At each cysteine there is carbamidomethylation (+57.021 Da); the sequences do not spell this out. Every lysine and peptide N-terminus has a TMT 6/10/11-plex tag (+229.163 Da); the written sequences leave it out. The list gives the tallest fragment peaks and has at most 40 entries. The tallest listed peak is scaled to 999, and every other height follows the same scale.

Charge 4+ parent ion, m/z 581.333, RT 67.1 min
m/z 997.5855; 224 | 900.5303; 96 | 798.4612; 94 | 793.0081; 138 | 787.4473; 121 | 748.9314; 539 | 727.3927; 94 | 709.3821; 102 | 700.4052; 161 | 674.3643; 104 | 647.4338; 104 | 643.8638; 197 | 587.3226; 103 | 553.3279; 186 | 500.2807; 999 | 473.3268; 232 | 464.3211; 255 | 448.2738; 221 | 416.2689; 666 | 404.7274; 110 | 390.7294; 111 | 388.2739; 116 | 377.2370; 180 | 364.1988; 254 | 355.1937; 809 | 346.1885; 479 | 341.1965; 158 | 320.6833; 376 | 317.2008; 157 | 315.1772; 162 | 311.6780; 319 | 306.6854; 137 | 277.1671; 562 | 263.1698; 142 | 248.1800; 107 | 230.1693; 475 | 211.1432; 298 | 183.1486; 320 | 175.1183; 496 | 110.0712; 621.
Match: SVHSSVPLLNSKDPIDR (99%)
PTMs: only the fixed ones
Formula: C96[13C]8H174N26[15N]2O31
Intensity explained: 74%
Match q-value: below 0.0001
Protein: Acetyl-CoA carboxylase 1 (Acaca, Q5SWU9)
Location: 1904-1920
Protein's organism: Mus musculus
Stretches of unproven order: N10-D13, P14-D16
Annotation: 110.07 Imm-H, 175.12 y1, 183.15 internal PL-CO, 211.14 internal PL, 230.17 cleaved tag, 277.17 b3++, 311.68 b4-H2O++, 317.20 b1, 320.68 b4++, 355.19 b5-H2O++, 364.20 b5++, 388.27 a2, 404.73 b6-H2O++, 416.27 b2, 500.28 y4, 553.33 b3, 587.32 y8++, 643.86 y9++, 674.36 internal NSKD, 700.41 y10++, 709.38 b5-H2O, 727.39 b5, 748.93 y11++, 798.46 y12++

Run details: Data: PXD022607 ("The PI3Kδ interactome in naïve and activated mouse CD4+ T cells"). Source species: Mus musculus. The sample: material: CD4+ T cell blasts; extract: streptavidin affinity purification; mixed: p110δ-AviTag vs control pull-down, unstimulated vs TCR-stimulated. The proteins underwent trypsin digestion. For these measurements the instrument was Q Exactive Plus and fragmentation was done by HCD.